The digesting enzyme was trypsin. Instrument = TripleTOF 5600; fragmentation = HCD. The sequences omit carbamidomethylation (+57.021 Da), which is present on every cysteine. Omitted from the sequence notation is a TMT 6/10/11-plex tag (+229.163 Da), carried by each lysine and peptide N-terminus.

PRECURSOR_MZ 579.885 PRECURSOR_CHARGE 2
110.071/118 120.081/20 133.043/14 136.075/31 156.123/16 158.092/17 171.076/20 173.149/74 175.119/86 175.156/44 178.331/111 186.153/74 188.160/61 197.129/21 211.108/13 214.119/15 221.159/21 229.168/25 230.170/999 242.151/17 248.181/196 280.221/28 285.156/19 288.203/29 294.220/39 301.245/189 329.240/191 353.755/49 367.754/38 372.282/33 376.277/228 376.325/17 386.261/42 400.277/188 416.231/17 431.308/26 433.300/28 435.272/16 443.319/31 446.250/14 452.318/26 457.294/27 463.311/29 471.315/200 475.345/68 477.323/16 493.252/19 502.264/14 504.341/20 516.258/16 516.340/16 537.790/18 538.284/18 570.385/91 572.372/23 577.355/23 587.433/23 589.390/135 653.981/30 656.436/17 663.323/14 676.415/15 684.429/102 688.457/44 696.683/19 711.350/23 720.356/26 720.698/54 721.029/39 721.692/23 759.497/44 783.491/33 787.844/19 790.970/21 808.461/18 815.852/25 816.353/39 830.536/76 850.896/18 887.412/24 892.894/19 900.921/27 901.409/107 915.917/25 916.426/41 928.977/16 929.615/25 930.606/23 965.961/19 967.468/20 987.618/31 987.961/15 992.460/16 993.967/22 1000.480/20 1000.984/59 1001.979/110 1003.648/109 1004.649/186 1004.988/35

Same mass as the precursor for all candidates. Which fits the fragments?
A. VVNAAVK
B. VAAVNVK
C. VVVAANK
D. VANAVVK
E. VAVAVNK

B; VAAVNVK. Matching the b and y ions to the spectrum gives 6 for A, 12 for B, 4 for C, 8 for D and 8 for E.

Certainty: high
Interpreted peaks:
376.28 y1
475.35 y2
589.39 y3
688.46 y4
759.50 y5
830.54 y6
329.24 b1
400.28 b2
471.32 b3
570.39 b4
684.43 b5
783.49 b6
301.25 a1
372.28 a2
443.32 a3
656.44 a5
242.15 internal-AAV
285.16 internal-AVN
230.17 intact tag